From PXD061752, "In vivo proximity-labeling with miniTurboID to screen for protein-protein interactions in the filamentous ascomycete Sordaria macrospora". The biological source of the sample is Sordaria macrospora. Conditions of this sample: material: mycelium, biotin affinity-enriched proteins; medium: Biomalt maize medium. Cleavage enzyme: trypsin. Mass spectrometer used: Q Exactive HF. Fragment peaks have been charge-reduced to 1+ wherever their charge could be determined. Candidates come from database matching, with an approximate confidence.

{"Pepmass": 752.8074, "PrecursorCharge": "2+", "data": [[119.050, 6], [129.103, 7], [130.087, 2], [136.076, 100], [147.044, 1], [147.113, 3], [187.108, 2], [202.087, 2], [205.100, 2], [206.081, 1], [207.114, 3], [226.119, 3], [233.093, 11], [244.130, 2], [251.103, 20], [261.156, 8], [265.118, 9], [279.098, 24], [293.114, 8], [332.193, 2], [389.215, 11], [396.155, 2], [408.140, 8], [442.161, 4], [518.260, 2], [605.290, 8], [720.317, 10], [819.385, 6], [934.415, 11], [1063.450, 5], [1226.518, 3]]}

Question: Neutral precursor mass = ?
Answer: The value is 1503.600 Da, the product of (m/z − 1.00728) and 2.

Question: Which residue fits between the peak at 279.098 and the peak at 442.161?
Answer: Delta = 163.063; match: tyrosine (Y) (residue mass 163.063).

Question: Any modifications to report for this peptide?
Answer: No.

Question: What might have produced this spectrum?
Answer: YDYEDVDSEGANK
Probability: 0.99

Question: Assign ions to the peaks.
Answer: 136.076 = imm. Y | 279.098 = b2 | 251.103 = a2 | 934.415 = y9 | 389.215 = y4 | 720.317 = y7 | 265.118 = int. YE-28 | 605.290 = y6 | 293.114 = int. YE | 261.156 = y2 | 408.140 = int. DYE | 129.103 = y1-18 | 819.385 = y8 | 1063.450 = y10 | 442.161 = b3 | 1226.518 = y11 | 147.113 = y1 | 244.130 = y2-17 | 332.193 = y3 | 130.087 = y1-17 | 518.260 = y5

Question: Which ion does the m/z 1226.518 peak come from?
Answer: m/z 1226.518 is assigned as y11, that is, the last 11 residues (YEDVDSEGANK), charge 1+.